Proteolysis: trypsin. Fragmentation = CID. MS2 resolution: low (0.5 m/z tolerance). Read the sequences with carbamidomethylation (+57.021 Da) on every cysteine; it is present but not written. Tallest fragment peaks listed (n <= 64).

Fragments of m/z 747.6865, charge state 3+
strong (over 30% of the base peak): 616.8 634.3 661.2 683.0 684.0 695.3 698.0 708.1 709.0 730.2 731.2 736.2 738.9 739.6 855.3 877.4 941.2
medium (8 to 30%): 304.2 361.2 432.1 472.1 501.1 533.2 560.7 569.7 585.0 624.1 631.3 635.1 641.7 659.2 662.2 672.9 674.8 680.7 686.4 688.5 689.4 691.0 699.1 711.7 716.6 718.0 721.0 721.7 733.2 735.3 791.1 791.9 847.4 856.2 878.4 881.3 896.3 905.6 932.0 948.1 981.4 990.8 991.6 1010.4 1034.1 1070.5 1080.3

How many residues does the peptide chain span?
18 residues long.

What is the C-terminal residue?
The residue is arginine (R).

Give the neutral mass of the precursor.
2240.038 Da [(m/z − 1.00728) × 3].

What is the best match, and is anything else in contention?
FITKEEEPEQYWQTAGER
ID confidence: near certain, 99%
Runners-up: none

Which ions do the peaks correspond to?
304.2 y2, 361.2 y3, 432.1 y4, 533.2 y5, 569.7 y9++, 634.3 y10++, 661.2 y6, 662.2 y6 isotope, 683.0 y11++, 698.0 b11++, 791.1 b12++, 847.4 y7, 855.3 b13++, 877.4 b7, 878.4 b7 isotope, 896.3 b14-H2O++, 905.6 b14++, 941.2 b15++, 990.8 y16++, 1010.4 y8, 1034.1 b17++